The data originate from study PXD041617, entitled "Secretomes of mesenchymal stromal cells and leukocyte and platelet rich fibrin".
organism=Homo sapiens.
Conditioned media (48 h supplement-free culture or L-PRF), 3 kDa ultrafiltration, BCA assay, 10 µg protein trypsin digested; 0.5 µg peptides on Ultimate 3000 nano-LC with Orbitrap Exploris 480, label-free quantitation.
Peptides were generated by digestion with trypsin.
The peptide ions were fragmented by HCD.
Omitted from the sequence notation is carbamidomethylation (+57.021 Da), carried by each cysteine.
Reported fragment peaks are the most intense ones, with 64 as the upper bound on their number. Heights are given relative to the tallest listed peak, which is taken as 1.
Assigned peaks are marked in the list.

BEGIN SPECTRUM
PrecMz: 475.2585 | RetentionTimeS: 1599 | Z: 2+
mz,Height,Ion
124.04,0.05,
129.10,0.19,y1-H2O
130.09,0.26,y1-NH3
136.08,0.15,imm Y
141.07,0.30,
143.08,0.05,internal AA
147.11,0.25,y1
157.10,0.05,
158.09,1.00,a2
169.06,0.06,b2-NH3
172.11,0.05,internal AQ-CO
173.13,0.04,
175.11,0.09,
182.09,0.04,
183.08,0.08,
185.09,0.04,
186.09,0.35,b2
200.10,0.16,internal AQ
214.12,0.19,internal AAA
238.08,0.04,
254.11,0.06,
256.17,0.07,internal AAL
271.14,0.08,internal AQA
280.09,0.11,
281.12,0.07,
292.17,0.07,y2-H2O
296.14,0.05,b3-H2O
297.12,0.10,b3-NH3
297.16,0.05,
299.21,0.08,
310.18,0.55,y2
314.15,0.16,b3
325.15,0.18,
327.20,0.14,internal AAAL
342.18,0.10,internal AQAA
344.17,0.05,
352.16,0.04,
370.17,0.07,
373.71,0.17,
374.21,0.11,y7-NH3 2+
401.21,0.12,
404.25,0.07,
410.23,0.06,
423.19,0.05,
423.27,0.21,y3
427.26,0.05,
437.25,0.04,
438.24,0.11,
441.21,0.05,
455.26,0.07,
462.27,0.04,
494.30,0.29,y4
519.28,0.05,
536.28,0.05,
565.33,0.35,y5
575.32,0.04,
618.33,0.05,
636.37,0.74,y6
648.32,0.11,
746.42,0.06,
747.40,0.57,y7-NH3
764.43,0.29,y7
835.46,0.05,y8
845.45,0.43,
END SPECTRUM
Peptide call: NAQAAALYK (confident)
Formula: C42H68N12O13 | Bonds covered: 8 of 8 | Protein: Macrophage-capping protein (CAPG, P40121) | Residues: 245-253 | Taxon: Homo sapiens | Neutral mass: 948.502 Da | Peptide ends: one end was not made by the enzyme